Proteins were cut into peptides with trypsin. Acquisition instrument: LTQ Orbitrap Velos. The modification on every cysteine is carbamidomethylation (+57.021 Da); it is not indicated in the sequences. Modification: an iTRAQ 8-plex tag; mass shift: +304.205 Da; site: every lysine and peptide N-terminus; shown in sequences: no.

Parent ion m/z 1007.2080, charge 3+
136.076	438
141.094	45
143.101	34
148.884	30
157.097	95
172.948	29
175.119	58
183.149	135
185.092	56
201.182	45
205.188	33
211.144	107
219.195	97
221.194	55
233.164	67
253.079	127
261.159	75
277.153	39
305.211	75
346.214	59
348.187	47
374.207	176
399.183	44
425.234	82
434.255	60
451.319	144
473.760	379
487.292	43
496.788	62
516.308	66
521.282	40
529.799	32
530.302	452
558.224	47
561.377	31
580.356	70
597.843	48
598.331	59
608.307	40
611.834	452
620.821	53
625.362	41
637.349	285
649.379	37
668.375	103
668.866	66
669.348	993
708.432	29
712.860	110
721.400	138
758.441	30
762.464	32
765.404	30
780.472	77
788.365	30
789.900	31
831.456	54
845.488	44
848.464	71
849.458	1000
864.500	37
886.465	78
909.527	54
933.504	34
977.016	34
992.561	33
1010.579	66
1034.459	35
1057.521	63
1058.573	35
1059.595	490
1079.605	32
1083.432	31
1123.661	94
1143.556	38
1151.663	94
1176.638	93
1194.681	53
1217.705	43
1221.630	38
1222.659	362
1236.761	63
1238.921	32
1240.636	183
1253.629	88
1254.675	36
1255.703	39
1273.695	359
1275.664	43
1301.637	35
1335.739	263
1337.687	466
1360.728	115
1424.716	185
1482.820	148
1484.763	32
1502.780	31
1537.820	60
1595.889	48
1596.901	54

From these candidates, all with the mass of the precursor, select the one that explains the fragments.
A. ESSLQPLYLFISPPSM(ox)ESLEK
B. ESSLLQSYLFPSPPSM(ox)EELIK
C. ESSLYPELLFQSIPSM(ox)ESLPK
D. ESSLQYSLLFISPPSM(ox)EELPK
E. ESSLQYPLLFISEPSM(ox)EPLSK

A fits best. In terms of matched b and y ions, the counts are 20 for A, 4 for B, 4 for C, 5 for D and 14 for E.

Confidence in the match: almost certain
Peak labels: 136.076 immonium Y, 157.097 int(SP-CO), 183.149 int(PL-CO), 185.092 int(SP), 211.144 int(PL), 233.164 int(LF-CO), 261.159 int(LF), 277.153 int(LY), 305.211 tag ion, 374.207 int(PLY), 434.255 b1, 451.319 y1, 487.292 int(PLYL), 521.282 b2, 558.224 int(PPSM(ox)E), 580.356 y2, 620.821 y8^2+, 637.349 y9-CH4SO^2+, 669.348 y9^2+, 712.860 y10^2+, 721.400 b4, 762.464 y4-H2O, 780.472 y4, 831.456 b5-H2O, 849.458 b5, 909.527 y5, 1059.595 b7, 1176.638 y8-CH4SO, 1222.659 b8, 1240.636 y8, 1273.695 y9-CH4SO, 1335.739 b9, 1337.687 y9, 1360.728 y10-CH4SO, 1424.716 y10, 1482.820 b10, 1537.820 y11, 1595.889 b11, 1596.901 b11 13C